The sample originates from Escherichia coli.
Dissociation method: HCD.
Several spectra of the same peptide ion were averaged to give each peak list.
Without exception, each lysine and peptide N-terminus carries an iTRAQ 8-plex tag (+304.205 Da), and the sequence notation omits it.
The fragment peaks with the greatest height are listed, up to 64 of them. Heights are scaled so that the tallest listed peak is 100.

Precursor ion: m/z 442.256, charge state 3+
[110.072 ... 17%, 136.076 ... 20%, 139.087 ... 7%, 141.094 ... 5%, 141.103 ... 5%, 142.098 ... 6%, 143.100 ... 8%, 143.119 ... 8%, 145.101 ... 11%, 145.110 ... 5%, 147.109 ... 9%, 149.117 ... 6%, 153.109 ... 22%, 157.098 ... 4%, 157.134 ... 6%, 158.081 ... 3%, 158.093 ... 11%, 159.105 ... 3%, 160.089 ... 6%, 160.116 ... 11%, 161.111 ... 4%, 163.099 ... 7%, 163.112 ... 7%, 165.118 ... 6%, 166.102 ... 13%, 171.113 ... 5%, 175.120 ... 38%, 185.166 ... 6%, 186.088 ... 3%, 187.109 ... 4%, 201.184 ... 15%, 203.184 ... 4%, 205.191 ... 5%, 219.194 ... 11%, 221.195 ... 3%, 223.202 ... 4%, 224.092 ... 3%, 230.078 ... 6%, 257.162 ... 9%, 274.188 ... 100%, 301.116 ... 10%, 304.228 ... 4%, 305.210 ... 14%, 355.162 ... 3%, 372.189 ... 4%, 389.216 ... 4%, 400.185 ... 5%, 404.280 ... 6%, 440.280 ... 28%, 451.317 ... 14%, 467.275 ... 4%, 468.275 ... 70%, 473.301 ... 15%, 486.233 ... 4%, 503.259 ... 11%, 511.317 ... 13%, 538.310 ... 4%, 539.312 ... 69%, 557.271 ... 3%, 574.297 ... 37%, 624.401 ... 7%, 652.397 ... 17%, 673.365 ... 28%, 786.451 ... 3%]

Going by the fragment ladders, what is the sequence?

The 3+ precursor at m/z 442.256 corresponds to a neutral mass of 1323.746 Da.

With water plus a proton (19.018) as the starting point, the y ladder from the C-terminus reads:
y1 175.120: +156.102 = R
y2 274.188: +99.068 = V
y3 389.216: +115.028 = D
y4 503.259: +114.043 = N
y5 574.297: +71.038 = A
y6 673.365: +99.068 = V
y7 786.451: +113.086 = L/I
Taking the last y ion from MH+ leaves 538.30 = maybe A + Y, or F + S, or H + P, after taking off the terminal +304.21; order not shown

b ions read from the N-terminal end; the starting point is a proton (1.007):
b1 468.275: +467.268 = Y with the terminal +304.21
b2 539.312: +71.037 = A
b3 652.397: +113.085 = L/I

matched_peptide = YAIVANDVR; calculated_mass = 1323.745 Da. The ladders do not distinguish L from I.

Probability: 99%
Peaks accounted for: 274.188 (y2) | 468.275 (b1) | 539.312 (b2) | 175.120 (y1) | 574.297 (y5) | 673.365 (y6) | 440.280 (a1) | 136.076 (Imm-Y) | 652.397 (b3) | 305.210 (whole tag) | 511.317 (a2) | 158.093 (y1-NH3) | 503.259 (y4) | 301.116 (int AND) | 257.162 (y2-NH3) | 143.119 (int VA-CO) | 624.401 (a3) | 230.078 (int ND) | 171.113 (int VA) | 400.185 (int VAND) | 372.189 (y3-NH3) | 389.216 (y3) | 486.233 (y4-NH3) | 786.451 (y7) | 557.271 (y5-NH3) | 186.088 (int AN)